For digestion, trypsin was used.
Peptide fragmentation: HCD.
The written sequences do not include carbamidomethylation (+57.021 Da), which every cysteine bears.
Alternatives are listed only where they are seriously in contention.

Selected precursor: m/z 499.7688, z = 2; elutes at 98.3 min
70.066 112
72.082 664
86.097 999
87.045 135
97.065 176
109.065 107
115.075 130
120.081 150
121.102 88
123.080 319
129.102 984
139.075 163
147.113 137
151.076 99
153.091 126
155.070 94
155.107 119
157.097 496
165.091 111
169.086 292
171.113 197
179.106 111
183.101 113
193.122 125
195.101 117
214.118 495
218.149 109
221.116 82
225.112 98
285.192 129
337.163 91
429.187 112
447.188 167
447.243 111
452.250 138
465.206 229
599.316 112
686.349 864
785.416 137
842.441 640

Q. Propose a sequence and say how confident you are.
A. [Carbamyl]-LGVSFSFAK 99%

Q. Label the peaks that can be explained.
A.
  72.082 immonium V
  86.097 immonium L/I
  120.081 immonium F
  129.102 a1+
  147.113 y1+
  157.097 b1+
  214.118 b2+
  218.149 y2+
  285.192 a3+
  452.250 y4+
  599.316 y5+
  686.349 y6+
  785.416 y7+
  842.441 y8+

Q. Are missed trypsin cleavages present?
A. None present.

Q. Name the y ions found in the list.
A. y1, y2, y4, y5, y6, y7 and y8.

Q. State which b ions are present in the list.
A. b1 and b2.